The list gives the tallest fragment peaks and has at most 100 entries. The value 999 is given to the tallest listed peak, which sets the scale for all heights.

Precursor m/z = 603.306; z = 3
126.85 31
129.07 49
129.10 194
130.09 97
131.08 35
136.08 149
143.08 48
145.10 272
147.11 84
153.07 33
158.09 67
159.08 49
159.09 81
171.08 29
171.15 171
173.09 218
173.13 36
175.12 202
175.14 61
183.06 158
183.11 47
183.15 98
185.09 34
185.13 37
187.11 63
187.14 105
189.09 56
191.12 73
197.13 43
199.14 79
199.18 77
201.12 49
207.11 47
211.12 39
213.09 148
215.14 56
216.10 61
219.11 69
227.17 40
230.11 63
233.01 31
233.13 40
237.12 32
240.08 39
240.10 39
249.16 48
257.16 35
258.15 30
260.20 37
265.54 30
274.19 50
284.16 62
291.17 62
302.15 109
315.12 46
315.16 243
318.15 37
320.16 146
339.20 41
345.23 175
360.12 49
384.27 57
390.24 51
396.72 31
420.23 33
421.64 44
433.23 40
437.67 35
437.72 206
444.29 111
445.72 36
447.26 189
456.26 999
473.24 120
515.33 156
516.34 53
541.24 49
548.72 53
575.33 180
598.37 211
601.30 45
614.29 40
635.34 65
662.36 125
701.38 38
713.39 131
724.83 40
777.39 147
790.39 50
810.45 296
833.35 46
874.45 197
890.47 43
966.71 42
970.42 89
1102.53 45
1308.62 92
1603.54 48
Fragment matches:
810.45 → y8-CH4SO
145.10 → a2
173.09 → b2
598.37 → y6-CH4SO
437.72 → y8^2
175.12 → y1
874.45 → y8
345.23 → y3
515.33 → y5
777.39 → y7
320.16 → b3
713.39 → y7-CH4SO
662.36 → y6
444.29 → y4
302.15 → b3-H2O
158.09 → y1-NH3
216.10 → internal SAG
274.19 → y2
360.12 → internal PDM[Oxidation]
318.15 → internal M[Oxidation]AV
257.16 → y2-NH3
Assignment: TAFATLSAGNPDM[Oxidation]AVAVR
Confidence: 0.99
Elemental formula: C77H126N22O26S | Calculated monoisotopic mass: 1806.8934 Da | Share of listed intensity explained: 33% | Bonds covered: 10 of 17 | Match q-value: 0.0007 | Observed mass: 1806.896 Da | Order taken from the database: T1-A2, A4-N10

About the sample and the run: Digestion protease: trypsin. Mass spectrometer: Q Exactive. Fragmentation method: HCD.